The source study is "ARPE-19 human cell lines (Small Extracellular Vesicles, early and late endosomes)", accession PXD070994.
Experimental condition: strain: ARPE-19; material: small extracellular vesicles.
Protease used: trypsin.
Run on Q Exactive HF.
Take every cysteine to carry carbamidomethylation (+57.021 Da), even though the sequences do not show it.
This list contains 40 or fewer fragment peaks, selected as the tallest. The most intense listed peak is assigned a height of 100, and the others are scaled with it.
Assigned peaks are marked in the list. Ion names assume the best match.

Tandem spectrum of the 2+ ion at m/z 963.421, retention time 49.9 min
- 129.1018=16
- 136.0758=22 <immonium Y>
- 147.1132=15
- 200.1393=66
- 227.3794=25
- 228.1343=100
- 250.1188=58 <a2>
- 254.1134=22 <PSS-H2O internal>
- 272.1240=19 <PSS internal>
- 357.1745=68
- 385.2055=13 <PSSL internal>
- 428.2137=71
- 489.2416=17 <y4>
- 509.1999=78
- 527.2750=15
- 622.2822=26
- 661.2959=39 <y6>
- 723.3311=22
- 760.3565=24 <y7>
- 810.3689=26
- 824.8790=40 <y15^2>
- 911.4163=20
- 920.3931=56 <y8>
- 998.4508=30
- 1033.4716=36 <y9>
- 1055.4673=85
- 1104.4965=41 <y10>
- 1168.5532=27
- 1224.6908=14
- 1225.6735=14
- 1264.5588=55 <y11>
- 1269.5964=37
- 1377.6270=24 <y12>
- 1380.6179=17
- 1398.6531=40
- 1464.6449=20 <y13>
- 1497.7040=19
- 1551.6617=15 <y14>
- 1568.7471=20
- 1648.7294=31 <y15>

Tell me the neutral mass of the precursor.
Applying (m/z − 1.00728) × 2 yields 1924.827 Da.

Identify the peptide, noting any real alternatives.
NYPSSLCALCVGDEQGR, 90%